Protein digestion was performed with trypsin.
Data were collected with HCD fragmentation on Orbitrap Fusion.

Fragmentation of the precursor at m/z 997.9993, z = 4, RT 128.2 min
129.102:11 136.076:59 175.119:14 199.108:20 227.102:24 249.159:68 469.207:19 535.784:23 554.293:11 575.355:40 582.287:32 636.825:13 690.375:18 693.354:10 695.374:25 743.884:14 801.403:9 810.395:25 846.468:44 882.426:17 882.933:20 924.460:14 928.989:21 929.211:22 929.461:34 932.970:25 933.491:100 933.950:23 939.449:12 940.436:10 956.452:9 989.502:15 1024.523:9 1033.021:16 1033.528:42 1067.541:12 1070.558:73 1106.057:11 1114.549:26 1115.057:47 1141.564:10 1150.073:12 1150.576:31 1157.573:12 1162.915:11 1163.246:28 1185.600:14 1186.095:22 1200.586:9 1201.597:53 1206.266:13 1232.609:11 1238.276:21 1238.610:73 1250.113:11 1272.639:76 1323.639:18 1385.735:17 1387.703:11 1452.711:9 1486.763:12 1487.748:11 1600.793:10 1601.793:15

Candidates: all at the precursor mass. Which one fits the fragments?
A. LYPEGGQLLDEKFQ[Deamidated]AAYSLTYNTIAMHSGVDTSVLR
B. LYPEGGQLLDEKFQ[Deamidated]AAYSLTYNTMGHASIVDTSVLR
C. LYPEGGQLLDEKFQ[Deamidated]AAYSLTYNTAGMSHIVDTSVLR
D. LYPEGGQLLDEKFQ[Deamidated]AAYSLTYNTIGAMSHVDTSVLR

Option A. Matched b and y ions by option: 28 for A, 21 for B, 21 for C and 23 for D.

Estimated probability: 0.85
Next best: LYPEGGQLLDEKFQAAYSLTYNTIAMHSGVDTSVLR via the M+1 peak, 0.05; LYPEGGQLLDEKFQAAYSLTYN[Deamidated]TIAMHSGVDTSVLR, 0.05
Peak assignments (first sequence): 933.491 y9 | 1272.639 y12 | 1070.558 y10 | 1238.610 y34^3+ M+1 | 249.159 a2 | 136.076 Imm-Y | 1201.597 y11 | 1115.057 y20^2+ M+1 | 846.468 y8 | 575.355 y5 | 582.287 int(PEGGQL) | 1150.576 y21^2+ M+1 | 1163.246 y32^3+ M+1 | 1114.549 y20^2+ | 810.395 b14^2+ | 932.970 y17^2+ | 227.102 int(PE) | 535.784 y10^2+ | 1186.095 b21-H2O^2+ | 1238.276 y34^3+ | 882.933 y16^2+ M+1 | 199.108 int(PE-CO) | 469.207 int(PEGGQ) | 690.375 y6 | 1323.639 y24^2+ | 882.426 y16^2+ | 1385.735 y13 | 1033.021 y19^2+ | 1601.793 b14-H2O | 989.502 y18^2+ | 175.119 y1 | 743.884 y14^2+ | 1185.600 y22^2+ | 924.460 y17-NH3^2+ | 636.825 y12^2+ | 1150.073 y21^2+ | 1486.763 y14 | 1387.703 y25^2+ | 1106.057 y20-NH3^2+ | 1250.113 y23^2+ | 1162.915 y32^3+ | 1600.793 y15 | 1141.564 y21-NH3^2+ | 693.354 y13^2+ | 1024.523 y19-NH3^2+ | 801.403 b14-H2O^2+